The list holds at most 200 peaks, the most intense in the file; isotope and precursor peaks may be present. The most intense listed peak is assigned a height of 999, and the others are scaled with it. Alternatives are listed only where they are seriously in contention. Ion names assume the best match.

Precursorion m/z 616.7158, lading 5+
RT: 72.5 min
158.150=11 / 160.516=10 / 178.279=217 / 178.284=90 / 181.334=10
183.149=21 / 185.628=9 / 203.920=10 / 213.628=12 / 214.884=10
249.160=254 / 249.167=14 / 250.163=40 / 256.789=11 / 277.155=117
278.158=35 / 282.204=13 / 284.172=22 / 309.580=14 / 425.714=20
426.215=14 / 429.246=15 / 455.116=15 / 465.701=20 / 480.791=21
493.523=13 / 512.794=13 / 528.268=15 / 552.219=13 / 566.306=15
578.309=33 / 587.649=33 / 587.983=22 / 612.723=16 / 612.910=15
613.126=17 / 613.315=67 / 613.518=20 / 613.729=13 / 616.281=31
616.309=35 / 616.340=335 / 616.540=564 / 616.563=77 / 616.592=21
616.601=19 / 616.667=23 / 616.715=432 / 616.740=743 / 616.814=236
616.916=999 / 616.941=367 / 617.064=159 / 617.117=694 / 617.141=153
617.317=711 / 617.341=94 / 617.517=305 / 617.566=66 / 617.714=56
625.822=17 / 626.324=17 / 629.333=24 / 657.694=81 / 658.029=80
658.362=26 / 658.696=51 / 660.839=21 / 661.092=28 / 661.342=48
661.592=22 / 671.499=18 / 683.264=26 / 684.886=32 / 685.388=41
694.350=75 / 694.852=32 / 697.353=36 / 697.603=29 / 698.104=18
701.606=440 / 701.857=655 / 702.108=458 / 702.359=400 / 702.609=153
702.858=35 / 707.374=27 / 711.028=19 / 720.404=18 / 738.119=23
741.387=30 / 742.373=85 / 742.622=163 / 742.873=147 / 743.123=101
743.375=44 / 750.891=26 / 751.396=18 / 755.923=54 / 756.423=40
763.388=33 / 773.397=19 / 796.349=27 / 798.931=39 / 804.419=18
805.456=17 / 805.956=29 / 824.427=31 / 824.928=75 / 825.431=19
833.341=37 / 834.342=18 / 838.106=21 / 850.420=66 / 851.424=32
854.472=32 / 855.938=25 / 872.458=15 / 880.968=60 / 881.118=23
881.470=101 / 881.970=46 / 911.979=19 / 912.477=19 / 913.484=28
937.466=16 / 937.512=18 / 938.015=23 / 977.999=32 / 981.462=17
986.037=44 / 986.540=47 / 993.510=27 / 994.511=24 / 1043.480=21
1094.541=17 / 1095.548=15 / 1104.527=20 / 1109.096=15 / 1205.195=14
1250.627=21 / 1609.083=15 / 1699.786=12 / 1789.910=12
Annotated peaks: 616.916 precursor^5 13C, 617.317 precursor^5 13C3, 617.117 precursor^5 13C2, 616.715 precursor^5, 249.160 a2, 742.873 y13-NH3++ 13C, 277.155 b2, 881.470 y15++ 13C, 742.373 y13-NH3++, 657.694 y17+++, 658.029 y17+++ 13C, 694.350 y12++, 613.315 precursor-NH3^5, 850.420 y7, 880.968 y15++, 658.696 y17+++ 13C3, 986.540 y17++ 13C, 881.970 y15++ 13C2, 743.375 y13-NH3++ 13C2, 986.037 y17++, 250.163 a2 13C, 278.158 b2 13C, 578.309 y4, 763.388 y6, 587.649 y15+++, 694.852 y12++ 13C, 851.424 y7 13C, 824.427 y14++, 993.510 b18++, 658.362 y17+++ 13C2, 750.891 y13++, 938.015 y16++ 13C, 284.172 y2, 587.983 y15+++ 13C, 1250.627 y11, 613.518 precursor-NH3^5 13C, 425.714 y7++, 751.396 y13++ 13C, 937.512 y16++, 625.822 y11++, 1094.541 y9, 981.462 y8, 626.324 y11++ 13C, 872.458 y15-NH3++, 1095.548 y9 13C, 426.215 y7++ 13C
Assignment: LYYETHGSGTPILFIHGVLMSGQFFHK
Probability correct: 99%
Formula: C146H211N35O37S
Theoretical neutral mass: 3078.5426 Da
Precursor error: +0.0 ppm
Explained intensity: 39%
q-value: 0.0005
Protein match: AB hydrolase superfamily protein YdjP (ydjP, O34592)
Residues: 12-38

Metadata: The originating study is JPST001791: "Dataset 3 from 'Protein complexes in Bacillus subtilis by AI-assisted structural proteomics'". Organism: Bacillus subtilis subsp. subtilis str. 168. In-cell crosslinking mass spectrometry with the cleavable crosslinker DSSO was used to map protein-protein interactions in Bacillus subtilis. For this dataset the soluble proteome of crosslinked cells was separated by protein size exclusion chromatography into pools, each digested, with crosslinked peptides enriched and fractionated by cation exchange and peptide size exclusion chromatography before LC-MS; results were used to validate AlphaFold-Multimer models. Experimental condition: strain: 168; material: cells, soluble proteome; treatment: in-cell crosslinking with DSSO; extract: crosslinked peptides enriched by cation exchange and size exclusion chromatography. Digest: trypsin. Instrument of acquisition: Orbitrap Fusion Lumos.